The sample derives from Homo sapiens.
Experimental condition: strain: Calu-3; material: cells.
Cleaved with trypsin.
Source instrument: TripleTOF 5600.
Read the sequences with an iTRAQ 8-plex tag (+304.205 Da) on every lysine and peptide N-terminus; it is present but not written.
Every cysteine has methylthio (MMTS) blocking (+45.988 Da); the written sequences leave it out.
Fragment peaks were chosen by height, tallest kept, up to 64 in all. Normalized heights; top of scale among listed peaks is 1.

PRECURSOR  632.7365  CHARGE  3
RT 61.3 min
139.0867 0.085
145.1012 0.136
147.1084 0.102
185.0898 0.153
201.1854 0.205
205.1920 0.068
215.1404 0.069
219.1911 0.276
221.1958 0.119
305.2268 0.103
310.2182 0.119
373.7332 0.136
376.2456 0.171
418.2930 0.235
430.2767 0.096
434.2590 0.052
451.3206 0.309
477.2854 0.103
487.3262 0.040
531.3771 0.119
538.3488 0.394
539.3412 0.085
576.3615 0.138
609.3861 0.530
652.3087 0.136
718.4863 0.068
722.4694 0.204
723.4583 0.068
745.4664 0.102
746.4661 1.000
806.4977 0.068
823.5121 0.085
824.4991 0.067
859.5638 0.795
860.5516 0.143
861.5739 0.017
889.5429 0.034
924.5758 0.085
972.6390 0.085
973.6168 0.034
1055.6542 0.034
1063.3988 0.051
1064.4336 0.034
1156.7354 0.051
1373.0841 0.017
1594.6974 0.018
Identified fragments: y1+ = 451.32 | y2+ = 538.35 | y3+ = 609.39 | y4+ = 722.47 | y5+ = 823.51 | y6+ = 924.58 | b1+ = 376.25 | b3+ = 576.36 | b5+ = 746.47 | b6+ = 859.56 | b7+ = 972.64 | y5-NH3+ = 806.50 | b9-H2O+ = 1156.74 | internal-IT = 215.14
Proposed sequence: ATVGILITTIASK, 0.99
Mods: only the fixed ones; Theoretical neutral mass: 1895.1917 Da; Precursor mass error: -2.1 ppm; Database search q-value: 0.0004; Protein: Transportin-1 (TNPO1, Q92973); Location: 116-128; Observed mass: 1895.188 Da; Residues the ladder does not order: T2-V3, G4-I5